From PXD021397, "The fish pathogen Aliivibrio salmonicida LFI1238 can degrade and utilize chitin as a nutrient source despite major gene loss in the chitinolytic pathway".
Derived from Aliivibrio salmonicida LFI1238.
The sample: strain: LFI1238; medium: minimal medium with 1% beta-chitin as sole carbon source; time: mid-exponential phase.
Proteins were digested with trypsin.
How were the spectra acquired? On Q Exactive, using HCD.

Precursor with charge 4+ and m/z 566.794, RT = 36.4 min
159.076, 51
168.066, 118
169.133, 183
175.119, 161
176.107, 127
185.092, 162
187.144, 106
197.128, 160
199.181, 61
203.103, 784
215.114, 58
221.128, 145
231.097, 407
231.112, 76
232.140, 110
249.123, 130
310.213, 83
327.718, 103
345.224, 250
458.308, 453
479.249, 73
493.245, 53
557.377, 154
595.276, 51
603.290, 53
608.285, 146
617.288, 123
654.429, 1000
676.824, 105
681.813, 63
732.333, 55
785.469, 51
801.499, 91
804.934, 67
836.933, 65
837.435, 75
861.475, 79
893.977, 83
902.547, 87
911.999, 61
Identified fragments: internal-PV-CO 169.133 | y1 175.119 | internal-PV 197.128 | a2 203.103 | y2-NH3 215.114 | internal-FT-CO 221.128 | b2 231.097 | internal-FT-H2O 231.112 | y2 232.140 | internal-FT 249.123 | internal-PVL 310.213 | y6++ 327.718 | y3 345.224 | y4 458.308 | y5 557.377 | y6 654.429 | b11++ 681.813 | b12++ 732.333 | y7 801.499 | y14-CH4SO++ 804.934 | y14++ 836.933 | y14++ 13C 837.435 | y8 902.547
ID: TEFTLNDRTHM[Oxidation]TFPVLLGR (99%)
Elemental formula: C100H158N28O30S
Calculated mass: 2263.1419 Da
Intensity explained: 76%
Backbone bonds with an ion: 10 of 18
Source protein: Lipoprotein (VSAL_II0788, B6ES57)
Protein's organism: Aliivibrio salmonicida
Measured neutral mass: 2263.147 Da
Stretches of unproven order: T1-E2, F3-L5, N6-M11